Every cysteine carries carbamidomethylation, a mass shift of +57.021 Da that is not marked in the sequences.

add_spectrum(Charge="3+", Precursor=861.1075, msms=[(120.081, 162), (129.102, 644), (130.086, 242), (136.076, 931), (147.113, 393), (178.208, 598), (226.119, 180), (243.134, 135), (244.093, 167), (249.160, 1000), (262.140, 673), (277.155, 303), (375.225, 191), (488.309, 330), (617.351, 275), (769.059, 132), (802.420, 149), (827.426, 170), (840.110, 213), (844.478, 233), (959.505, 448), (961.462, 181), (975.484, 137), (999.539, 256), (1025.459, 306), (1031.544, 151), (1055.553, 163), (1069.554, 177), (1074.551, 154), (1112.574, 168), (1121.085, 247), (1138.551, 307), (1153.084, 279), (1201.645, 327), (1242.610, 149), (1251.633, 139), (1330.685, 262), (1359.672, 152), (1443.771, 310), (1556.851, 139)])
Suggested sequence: LYNETM[Oxidation]KEILENKDNIELIDK
Confidence: confident, 99%
Could also be: -
Modifications: oxidation on M6; Mass error: +0.5 ppm; Intensity explained: 79%
Peak annotations: 147.113 [y1], 262.140 [y2], 375.225 [y3], 488.309 [y4], 617.351 [y5], 844.478 [y7], 959.505 [y8], 1201.645 [y10], 1330.685 [y11], 1443.771 [y12], 1556.851 [y13], 1031.544 [y17²⁺], 1153.084 [y19²⁺], 769.059 [y19³⁺], 277.155 [b2], 1025.459 [b8], 1138.551 [b9], 1251.633 [b10], 129.102 [y1-H2O], 130.086 [y1-NH3], 999.539 [y17-CH4SO²⁺], 1121.085 [y19-CH4SO²⁺], 961.462 [b8-CH4SO], 1074.551 [b9-CH4SO], 249.160 [a2], 243.134 [int EI], 244.093 [int NE], 136.076 [Y immonium]

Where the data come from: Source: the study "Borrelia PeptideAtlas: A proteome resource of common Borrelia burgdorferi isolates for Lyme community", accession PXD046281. Species of origin: Borreliella burgdorferi. Sample conditions: run type: fraction series; strain: B31-5A4; extract: total proteome, high pH reversed-phase fractionation; fraction: fraction 1.